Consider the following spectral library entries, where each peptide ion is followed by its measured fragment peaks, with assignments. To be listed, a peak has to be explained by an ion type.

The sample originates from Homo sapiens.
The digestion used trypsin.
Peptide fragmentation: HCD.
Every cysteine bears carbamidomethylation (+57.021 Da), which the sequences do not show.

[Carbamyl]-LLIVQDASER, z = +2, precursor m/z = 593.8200
86.097 <100> imm(L/I), 88.040 <2> imm(D), 129.102 <41> a1, 157.098 <62> b1, 175.119 <19> y1, 185.165 <8> internal IV-CO, 199.181 <22> internal LI-CO, 213.159 <3> internal IV, 227.176 <10> internal LI, 228.135 <2> internal VQ,
242.186 <6> a2, 244.094 <2> internal QD, 270.182 <60> b2, 304.165 <2> y2, 355.269 <2> a3, 374.168 <2> y3-NH3, 383.264 <11> b3, 391.192 <3> y3, 462.230 <26> y4, 577.257 <14> y5,
687.300 <3> y6-H2O, 688.292 <8> y6-NH3, 705.315 <26> y6, 804.386 <48> y7, 917.469 <25> y8, 1030.543 <6> y9
Probability: 0.90

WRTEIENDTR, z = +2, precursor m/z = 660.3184
158.092 <2> y1-NH3, 159.091 <3> imm(W), 175.118 <7> y1, 258.154 <1> y2-H2O, 259.139 <3> y2-NH3, 276.166 <100> y2, 309.133 <2> y5-NH3 2+, 326.160 <5> b2-NH3, 343.188 <3> b2, 505.234 <3> y4,
556.249 <1> b4-NH3, 558.770 <1> y9-NH3 2+, 573.275 <3> b4, 634.284 <2> y5, 651.314 <4> precursor-H2O 2+, 651.809 <10> precursor-NH3 2+, 686.372 <2> b5, 747.361 <3> y6, 815.399 <4> b6, 929.447 <2> b7,
977.448 <8> y8, 1026.462 <1> b8-H2O, 1027.457 <2> b8-NH3, 1044.471 <72> b8, 1117.517 <1> a9, 1145.522 <2> b9
Probability: 0.99

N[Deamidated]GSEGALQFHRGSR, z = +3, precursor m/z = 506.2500
110.072 <8> imm(H), 145.062 <9> a2, 173.057 <10> b2, 189.088 <5> internal SE-CO, 199.073 <4> internal SE-H2O, 217.083 <5> internal SE, 232.094 <2> a3, 242.079 <7> b3-H2O, 256.093 <1> internal GSE-H2O, 260.090 <6> b3,
274.108 <2> internal GSE, 371.122 <4> b4-H2O, 380.206 <5> y6 2+, 435.721 <1> y7-NH3 2+, 444.236 <7> y7 2+, 448.899 <2> y12 3+, 500.247 <5> precursor-H2O 3+, 500.780 <22> y8 2+, 536.298 <13> y9 2+, 556.297 <6> y10-NH3 2+,
564.809 <100> y10 2+, 620.325 <11> y11-H2O 2+, 629.331 <29> y11 2+, 672.846 <23> y12 2+, 692.357 <2> y13-H2O 2+, 701.357 <12> y13 2+
Probability: 0.99

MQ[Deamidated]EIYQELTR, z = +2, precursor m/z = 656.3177
136.077 <13> imm(Y), 175.120 <14> y1, 197.130 <8> internal LT-H2O, 215.140 <9> internal LT, 233.097 <39> a2, 243.135 <4> internal EI, 259.094 <11> internal Q[Deamidated]E, 261.092 <54> b2, 276.169 <10> y2, 389.254 <9> y3,
390.135 <52> b3, 405.216 <4> y6 2+, 503.223 <5> b4, 518.297 <18> y4, 646.356 <36> y5, 809.420 <100> y6, 922.505 <42> y7, 1033.533 <5> y8-H2O, 1051.547 <67> y8, 1180.593 <18> y9
Probability: 0.99